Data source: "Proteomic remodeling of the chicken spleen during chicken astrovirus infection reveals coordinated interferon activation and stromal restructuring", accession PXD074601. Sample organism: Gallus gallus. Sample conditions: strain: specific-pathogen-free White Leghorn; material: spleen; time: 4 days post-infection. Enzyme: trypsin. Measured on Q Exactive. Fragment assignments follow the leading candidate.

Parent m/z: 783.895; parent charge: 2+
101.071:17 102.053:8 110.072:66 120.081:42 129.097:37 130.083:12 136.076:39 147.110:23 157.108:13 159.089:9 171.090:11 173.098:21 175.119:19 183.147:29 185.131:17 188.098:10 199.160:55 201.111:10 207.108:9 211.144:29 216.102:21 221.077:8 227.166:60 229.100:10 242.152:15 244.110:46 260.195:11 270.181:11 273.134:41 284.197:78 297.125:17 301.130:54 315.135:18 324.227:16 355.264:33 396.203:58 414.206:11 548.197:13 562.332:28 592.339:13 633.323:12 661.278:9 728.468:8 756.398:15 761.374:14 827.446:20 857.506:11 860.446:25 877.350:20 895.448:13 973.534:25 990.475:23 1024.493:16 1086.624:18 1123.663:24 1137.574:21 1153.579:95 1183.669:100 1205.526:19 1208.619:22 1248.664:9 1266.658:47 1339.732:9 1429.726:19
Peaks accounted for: 175.119 is y1+ +R | 1153.579 is y9+ | 1266.658 is y10+ +L | 1429.726 is y11+ +Y | 301.130 is b2+ +HY | 157.108 is y1-H2O+ | 1248.664 is y10-H2O+ | 396.203 is b3-H2O+ | 273.134 is a2+ | 101.071 is imm(Q) | 110.072 is imm(H) | 120.081 is imm(F) | 136.076 is imm(Y)
Call: HYLPNFQFTPFR
Chance of being right: 90%
Other possibilities: -
Modifications: none
Molecular formula: C77H103N19O17
Share of listed intensity explained: 32%
Source protein: GDP-L-fucose synthase (TSTA3, A0A8V0XUH8)
Organism: Gallus gallus
Neutral mass: 1565.775 Da
Residues the ladder does not order: P4-F11